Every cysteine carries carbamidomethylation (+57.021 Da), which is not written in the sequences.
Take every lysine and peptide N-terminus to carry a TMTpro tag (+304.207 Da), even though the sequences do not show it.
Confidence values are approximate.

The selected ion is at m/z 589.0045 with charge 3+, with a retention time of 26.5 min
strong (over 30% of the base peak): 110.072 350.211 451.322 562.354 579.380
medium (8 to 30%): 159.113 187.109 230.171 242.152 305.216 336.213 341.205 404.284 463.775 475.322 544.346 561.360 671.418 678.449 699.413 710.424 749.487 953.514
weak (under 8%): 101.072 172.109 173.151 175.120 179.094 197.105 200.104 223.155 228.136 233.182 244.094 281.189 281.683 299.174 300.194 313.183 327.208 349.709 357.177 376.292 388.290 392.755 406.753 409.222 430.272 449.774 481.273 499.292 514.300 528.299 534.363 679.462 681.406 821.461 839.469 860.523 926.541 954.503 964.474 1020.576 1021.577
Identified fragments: 451.322 [y1] | 579.380 [y2] | 710.424 [y3] | 839.469 [y4] | 953.514 [y5] | 404.284 [b1] | 475.322 [b2] | 562.354 [b3] | 699.413 [b4] | 350.211 [b4 2+] | 406.753 [b5 2+] | 926.541 [b6] | 463.775 [b6 2+] | 528.299 [b7 2+] | 281.683 [y2-NH3 2+] | 821.461 [y4-H2O] | 544.346 [b3-H2O] | 681.406 [b4-H2O] | 341.205 [b4-H2O 2+] | 376.292 [a1] | 534.363 [a3] | 671.418 [a4] | 228.136 [internal-IN] | 244.094 [internal-NE] | 357.177 [internal-INE] | 409.222 [internal-ASHI] | 101.072 [Q immonium] | 110.072 [H immonium] | 305.216 [tag ion]
Possible sequences:
- VASHINEMQK	firm, 99%
Elemental formula: C64[13C]14H131N17[15N]4O22S; Calculated mass: 1763.9849 Da; Mass error: +3.8 ppm; Intensity explained: 73%; Bonds covered: 9 of 9; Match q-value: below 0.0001; Precursor neutral mass: 1763.992 Da

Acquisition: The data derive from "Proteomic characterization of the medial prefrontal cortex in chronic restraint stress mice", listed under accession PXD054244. Biological source: Mus musculus. Sample details: material: medial prefrontal cortex. The protease used was trypsin. Instrument used: Orbitrap Fusion Lumos.